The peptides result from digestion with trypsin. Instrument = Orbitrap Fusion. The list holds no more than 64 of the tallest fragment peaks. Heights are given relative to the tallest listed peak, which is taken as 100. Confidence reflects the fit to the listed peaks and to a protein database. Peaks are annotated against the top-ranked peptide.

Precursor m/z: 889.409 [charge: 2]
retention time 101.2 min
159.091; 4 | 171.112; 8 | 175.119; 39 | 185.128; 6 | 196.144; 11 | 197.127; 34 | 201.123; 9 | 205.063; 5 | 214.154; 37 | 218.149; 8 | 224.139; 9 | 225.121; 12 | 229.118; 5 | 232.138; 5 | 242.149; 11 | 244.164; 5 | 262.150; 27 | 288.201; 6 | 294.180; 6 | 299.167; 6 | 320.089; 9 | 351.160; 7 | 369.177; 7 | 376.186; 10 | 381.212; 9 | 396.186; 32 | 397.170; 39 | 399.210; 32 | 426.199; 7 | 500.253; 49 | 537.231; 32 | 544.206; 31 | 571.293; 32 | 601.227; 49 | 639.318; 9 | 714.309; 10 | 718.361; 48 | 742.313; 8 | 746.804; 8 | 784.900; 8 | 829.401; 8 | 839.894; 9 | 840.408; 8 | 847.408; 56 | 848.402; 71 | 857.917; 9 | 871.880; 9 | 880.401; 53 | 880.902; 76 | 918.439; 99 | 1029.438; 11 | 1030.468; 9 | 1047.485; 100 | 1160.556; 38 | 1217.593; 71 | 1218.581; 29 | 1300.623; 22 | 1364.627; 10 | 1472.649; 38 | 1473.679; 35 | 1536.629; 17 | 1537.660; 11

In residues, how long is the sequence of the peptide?
Residues: 16.

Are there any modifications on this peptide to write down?
Yes, namely oxidation on M5.

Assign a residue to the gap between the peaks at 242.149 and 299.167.
That is a gap of 57.018, so it matches glycine (G) (residue mass 57.021).

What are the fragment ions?
171.112 (internal LG), 175.119 (y1), 205.063 (internal M(ox)G), 214.154 (a2), 224.139 (b2-H2O), 225.121 (b2-NH3), 242.149 (b2), 262.150 (y2), 299.167 (b3), 320.089 (internal GDM(ox)), 396.186 (b4-H2O), 397.170 (b4-NH3), 399.210 (y3), 500.253 (y4), 544.206 (b5-NH3), 571.293 (y5), 601.227 (b6-NH3), 714.309 (b7-NH3), 718.361 (y6), 829.401 (y7-H2O), 847.408 (y7), 880.401 (p-H2O++), 880.902 (p-NH3++), 918.439 (y8), 1030.468 (y9-NH3), 1047.485 (y9), 1160.556 (y10), 1217.593 (y11), 1300.623 (y12-CH4SO), 1364.627 (y12)

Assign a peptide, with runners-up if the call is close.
{"QLGDM(ox)GLEAEFATHSR": "firm, 99%"}